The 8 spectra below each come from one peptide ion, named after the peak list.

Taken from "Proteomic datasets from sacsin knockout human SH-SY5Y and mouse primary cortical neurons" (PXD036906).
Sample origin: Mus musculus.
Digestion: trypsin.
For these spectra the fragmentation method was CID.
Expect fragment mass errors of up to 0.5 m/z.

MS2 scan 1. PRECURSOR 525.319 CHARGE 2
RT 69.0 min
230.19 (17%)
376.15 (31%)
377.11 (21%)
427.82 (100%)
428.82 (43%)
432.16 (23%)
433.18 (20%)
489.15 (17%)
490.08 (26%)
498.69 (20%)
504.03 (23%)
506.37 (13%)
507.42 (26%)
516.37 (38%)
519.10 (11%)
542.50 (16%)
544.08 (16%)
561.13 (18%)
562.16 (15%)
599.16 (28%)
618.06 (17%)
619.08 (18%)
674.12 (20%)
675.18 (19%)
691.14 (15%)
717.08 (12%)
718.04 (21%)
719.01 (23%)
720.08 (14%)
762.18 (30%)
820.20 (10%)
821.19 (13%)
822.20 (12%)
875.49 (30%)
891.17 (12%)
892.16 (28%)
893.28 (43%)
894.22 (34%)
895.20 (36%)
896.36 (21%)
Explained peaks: 506.37 (y4), 875.49 (b6)
Match: (+229.16)-SVQFALR
Probability correct: 90%
Bond coverage: 2 of 6; Observed mass: 1048.623 Da; Residues whose order the peaks leave open: S1-Q3, F4-L6

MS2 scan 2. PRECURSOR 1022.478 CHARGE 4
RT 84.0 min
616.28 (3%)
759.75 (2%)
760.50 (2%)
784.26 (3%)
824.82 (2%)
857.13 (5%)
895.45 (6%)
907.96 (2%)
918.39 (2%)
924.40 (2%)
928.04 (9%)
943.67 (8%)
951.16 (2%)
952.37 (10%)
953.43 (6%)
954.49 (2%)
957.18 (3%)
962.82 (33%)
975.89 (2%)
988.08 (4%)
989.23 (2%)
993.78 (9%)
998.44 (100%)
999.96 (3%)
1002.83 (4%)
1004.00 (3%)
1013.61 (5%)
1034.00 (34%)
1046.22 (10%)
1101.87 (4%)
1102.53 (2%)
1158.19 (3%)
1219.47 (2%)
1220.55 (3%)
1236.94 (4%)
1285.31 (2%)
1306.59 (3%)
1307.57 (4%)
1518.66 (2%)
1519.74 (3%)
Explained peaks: 784.26 (y7), 952.37 (y9 +PA), 1306.59 (y13), 1518.66 (y15 +PD), 962.82 (y20²⁺), 943.67 (b15²⁺), 928.04 (b24³⁺), 1046.22 (b28³⁺), 998.44 (precursor-H3PO4⁴⁺), 953.43 (y9 isotope)
Match: (+229.16)-AAEDMPEAEQDLERAPT(+79.97)PGGGHPDSPGLPAPAGQQQR
Probability correct: 85%
Alternative assignments: something unlisted (confidence 15%)
Bond coverage: 6 of 36; Observed mass: 4085.883 Da; Residues whose order the peaks leave open: A1-A15, P16-T17, P18-H22, P23-D24, S25-L28, P29-A30, P31-R37

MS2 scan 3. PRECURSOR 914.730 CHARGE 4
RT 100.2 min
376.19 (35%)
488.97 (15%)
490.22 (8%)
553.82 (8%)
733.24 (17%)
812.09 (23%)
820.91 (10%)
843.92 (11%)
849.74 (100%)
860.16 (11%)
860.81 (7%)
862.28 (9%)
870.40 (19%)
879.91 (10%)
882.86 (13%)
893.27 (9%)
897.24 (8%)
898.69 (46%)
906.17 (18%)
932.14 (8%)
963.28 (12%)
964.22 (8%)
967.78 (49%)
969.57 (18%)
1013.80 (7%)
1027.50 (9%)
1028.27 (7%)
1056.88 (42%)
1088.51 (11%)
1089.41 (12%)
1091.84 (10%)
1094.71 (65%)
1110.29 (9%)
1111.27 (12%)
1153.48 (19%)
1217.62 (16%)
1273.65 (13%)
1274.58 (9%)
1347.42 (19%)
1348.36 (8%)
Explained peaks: 376.19 (y1 +K(+229.16)), 733.24 (y4 +DEL), 862.28 (y5 +E), 963.28 (y6 +T), 1110.29 (y7 +F), 860.16 (b10²⁺), 967.78 (b12²⁺ +TL), 1089.41 (b14²⁺ +DQ), 1153.48 (b15²⁺ +Q), 1273.65 (b17²⁺ +QL), 1347.42 (b18²⁺ +F), 1088.51 (b5-NH3), 488.97 (b4²⁺ or y2), 964.22 (y6 isotope)
Match: (+229.16)-K(+229.16)EFLEPDSWETLDQQQLFTEDELK(+229.16)
Probability correct: 90%
Bond coverage: 9 of 23; Observed mass: 3654.891 Da; Residues whose order the peaks leave open: K1-E10, T11-L12, D13-Q14, Q16-L17, D21-L23

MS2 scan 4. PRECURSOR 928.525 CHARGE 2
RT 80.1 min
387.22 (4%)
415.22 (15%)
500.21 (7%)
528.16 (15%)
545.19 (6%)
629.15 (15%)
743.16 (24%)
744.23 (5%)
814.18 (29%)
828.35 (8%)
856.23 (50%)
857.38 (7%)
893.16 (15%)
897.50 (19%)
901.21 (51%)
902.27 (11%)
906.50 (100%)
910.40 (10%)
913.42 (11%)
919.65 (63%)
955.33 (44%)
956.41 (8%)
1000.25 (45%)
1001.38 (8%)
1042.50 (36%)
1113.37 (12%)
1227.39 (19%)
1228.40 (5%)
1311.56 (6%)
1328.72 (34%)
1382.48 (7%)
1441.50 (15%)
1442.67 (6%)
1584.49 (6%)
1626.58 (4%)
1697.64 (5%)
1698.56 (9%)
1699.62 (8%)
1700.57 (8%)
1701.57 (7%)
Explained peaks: 545.19 (y5), 814.18 (y8 +PTA), 901.21 (y9 +S), 1000.25 (y10 +V), 1113.37 (y11 +I), 1227.39 (y12 +N), 1328.72 (y13 +T), 1441.50 (y14 +L), 528.16 (b3 +(+229.16)-GQL), 629.15 (b4 +T), 743.16 (b5 +N), 856.23 (b6 +I), 955.33 (b7 +V), 1042.50 (b8 +S), 1311.56 (b11 +PTA), 1382.48 (b12 +A), 500.21 (a3), 828.35 (a6), 919.65 (precursor-H2O²⁺), 744.23 (b5 isotope), 857.38 (b6 isotope), 902.27 (y9 isotope), 956.41 (b7 isotope), 1001.38 (y10 isotope), 1228.40 (y12 isotope), 1442.67 (y14 isotope)
Match: (+229.16)-GQLTNIVSPTAATTPR
Probability correct: 99%
Bond coverage: 9 of 15; Observed mass: 1855.035 Da; Residues whose order the peaks leave open: G1-Q2, P9-A11, T13-R16

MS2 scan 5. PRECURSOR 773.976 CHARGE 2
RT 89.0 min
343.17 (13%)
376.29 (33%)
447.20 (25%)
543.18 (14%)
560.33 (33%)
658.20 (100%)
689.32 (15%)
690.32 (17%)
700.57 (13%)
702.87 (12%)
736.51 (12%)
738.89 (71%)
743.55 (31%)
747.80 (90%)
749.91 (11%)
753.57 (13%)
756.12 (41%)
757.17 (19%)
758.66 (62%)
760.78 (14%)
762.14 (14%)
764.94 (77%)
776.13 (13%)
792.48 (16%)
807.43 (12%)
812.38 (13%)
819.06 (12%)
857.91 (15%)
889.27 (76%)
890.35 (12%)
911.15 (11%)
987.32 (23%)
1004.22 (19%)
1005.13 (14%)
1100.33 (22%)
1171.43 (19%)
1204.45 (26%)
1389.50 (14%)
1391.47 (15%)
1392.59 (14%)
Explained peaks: 376.29 (y1 +K(+229.16)), 447.20 (y2 +A), 560.33 (y3 +L), 689.32 (y4 +E), 776.13 (y5 +S), 889.27 (y6 +L), 1004.22 (y7 +D), 1204.45 (y9 +SL), 343.17 (b1 +(+229.16)-L), 543.18 (b3 +SL), 658.20 (b4 +D), 987.32 (b7 +LSE), 1100.33 (b8 +L), 1171.43 (b9 +A), 764.94 (precursor-H2O²⁺), 890.35 (y6 isotope), 1005.13 (y7 isotope)
Match: (+229.16)-LSLDLSELAK(+229.16)
Probability correct: 99%
Bond coverage: 8 of 9; Observed mass: 1545.937 Da; Residues whose order the peaks leave open: S2-L3

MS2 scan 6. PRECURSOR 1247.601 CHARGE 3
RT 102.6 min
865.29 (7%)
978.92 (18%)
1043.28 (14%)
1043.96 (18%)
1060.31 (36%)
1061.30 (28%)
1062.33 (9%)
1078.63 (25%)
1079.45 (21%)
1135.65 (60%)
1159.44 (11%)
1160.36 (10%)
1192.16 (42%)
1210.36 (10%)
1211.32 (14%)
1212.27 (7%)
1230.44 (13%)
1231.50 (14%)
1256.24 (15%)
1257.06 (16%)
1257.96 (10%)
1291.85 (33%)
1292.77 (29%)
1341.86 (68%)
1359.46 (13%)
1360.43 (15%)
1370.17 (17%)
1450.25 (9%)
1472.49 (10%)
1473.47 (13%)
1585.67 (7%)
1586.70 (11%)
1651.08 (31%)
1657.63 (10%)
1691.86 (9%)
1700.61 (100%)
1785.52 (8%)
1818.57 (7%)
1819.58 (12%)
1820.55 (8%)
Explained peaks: 1060.31 (y10), 1159.44 (y11 +V), 1230.44 (y12 +A), 1359.46 (y13 +E), 1472.49 (y14 +L), 1785.52 (y17 +EAL), 865.29 (b5), 1210.36 (b8 +TED), 1818.57 (b13), 1078.63 (b16²⁺ +HEA), 1256.24 (b19²⁺ +LLE), 1291.85 (b20²⁺ +A), 1370.17 (b22²⁺ +VG), 1257.06 (y23-H2O²⁺), 1473.47 (a10), 1043.28 (b15²⁺ or y10-NH3), 1061.30 (y10 isotope), 1160.36 (y11 isotope)
Match: (+229.16)-NYMVQTEDQYGFIHEALLEAVGC(+57.02)GNTEVPAR
Probability correct: 90%
Bond coverage: 11 of 30; Observed mass: 3739.781 Da; Residues whose order the peaks leave open: N1-Q5, T6-D8, Q9-I13, E15-A16, C23-R31

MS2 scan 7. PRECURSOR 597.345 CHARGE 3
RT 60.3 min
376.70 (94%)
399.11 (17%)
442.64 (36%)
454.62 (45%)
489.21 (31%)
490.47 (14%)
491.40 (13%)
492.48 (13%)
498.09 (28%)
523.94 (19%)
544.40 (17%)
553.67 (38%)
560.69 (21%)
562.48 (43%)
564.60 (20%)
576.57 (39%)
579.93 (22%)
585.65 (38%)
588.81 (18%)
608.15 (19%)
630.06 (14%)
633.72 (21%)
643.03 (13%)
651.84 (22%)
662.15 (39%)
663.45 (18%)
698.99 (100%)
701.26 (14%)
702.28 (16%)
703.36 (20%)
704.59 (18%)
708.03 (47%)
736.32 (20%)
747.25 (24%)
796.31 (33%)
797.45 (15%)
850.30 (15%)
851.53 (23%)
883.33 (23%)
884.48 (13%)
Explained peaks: 489.21 (y2 +LK(+229.16)), 663.45 (y4 +SS), 454.62 (y6²⁺ +PF), 796.31 (b6), 399.11 (b6²⁺), 883.33 (b7 +S), 442.64 (b7²⁺), 708.03 (b12²⁺), 698.99 (b12-H2O²⁺), 797.45 (b6 isotope), 884.48 (b7 isotope)
Match: (+229.16)-NPQAGVSPFSSLK(+229.16)
Probability correct: 99%
Bond coverage: 5 of 12; Observed mass: 1789.013 Da; Residues whose order the peaks leave open: N1-V6, P8-F9

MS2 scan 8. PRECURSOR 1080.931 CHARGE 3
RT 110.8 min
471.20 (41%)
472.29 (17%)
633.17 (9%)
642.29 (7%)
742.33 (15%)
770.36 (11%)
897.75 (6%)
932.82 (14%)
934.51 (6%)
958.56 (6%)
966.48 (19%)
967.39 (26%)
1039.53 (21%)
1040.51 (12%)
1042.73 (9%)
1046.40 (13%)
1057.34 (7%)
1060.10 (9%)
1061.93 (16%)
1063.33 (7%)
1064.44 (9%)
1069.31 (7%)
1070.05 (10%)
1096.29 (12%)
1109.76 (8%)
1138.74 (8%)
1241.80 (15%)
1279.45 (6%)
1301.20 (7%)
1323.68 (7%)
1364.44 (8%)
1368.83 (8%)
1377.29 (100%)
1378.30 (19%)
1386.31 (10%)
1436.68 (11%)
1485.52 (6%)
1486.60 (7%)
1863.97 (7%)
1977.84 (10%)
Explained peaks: 471.20 (y4), 742.33 (y7 +GTI), 1039.53 (y10 +PSL), 633.17 (y13²⁺ +PAG), 642.29 (b4), 770.36 (b5 +Q), 966.48 (b7 +PV), 1064.44 (b18-H2O²⁺ or b18-NH3²⁺), 1040.51 (y10 isotope)
Match: (+229.16)-ELGIQPVPLQTITNENPAGPSLGTIPQAR
Probability correct: 90%
Bond coverage: 7 of 28; Observed mass: 3239.771 Da; Residues whose order the peaks leave open: E1-I4, P6-V7, P8-N16, P17-G19, P20-L22, G23-I25, P26-R29